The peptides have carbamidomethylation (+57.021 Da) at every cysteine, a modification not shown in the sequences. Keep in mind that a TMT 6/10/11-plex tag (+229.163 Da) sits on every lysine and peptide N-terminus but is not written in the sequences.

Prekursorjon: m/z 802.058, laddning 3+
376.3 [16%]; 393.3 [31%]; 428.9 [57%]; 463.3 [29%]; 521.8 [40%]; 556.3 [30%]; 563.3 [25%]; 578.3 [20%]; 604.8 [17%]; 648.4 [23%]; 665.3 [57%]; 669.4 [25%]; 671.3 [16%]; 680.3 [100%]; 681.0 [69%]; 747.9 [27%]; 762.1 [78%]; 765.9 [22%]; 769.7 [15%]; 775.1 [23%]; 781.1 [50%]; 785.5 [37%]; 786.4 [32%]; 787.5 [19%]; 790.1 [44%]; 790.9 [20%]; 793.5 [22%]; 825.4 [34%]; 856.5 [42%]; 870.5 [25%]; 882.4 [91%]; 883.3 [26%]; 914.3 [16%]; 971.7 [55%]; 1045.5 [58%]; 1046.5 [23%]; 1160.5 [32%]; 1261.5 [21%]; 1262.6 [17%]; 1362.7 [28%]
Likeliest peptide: FTIGHAWTTDYGCSDSK (confident, 99%)
PTMs: only the fixed ones; Formula: C101[13C]8H160N24[15N]2O33S; Share of listed intensity explained: 76%; Bonds covered: 13 of 16; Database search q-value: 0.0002
Ion assignments: {"376.3": "y1", "393.3": "b5^2", "428.9": "b6^2", "463.3": "y2", "521.8": "b7^2", "563.3": "b8-H2O^2 or a3", "578.3": "y3", "648.4": "b4", "665.3": "y4", "680.3": "b10^2", "762.1": "b11^2", "765.9": "y11-H2O^2", "775.1": "y11^2", "785.5": "b5", "790.1": "b12^2", "825.4": "y5", "856.5": "b6", "870.5": "b13^2", "882.4": "y6", "883.3": "y6 13C", "914.3": "b14^2", "971.7": "b15^2", "1045.5": "y7", "1046.5": "y7 13C", "1160.5": "y8", "1261.5": "y9", "1262.6": "y9 13C", "1362.7": "y10"}

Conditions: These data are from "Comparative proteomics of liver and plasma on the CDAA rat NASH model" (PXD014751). The specimen is from Rattus norvegicus. Conditions of this sample: strain: Han Wistar (RjHan:WI); time: 12 weeks on diet; diet: CDAA and CSAA animals mixed in one TMT plex. Protein cleavage by trypsin. Spectra were acquired by CID fragmentation; the instrument was Orbitrap Fusion Lumos. MS2 resolution: low (0.5 m/z tolerance).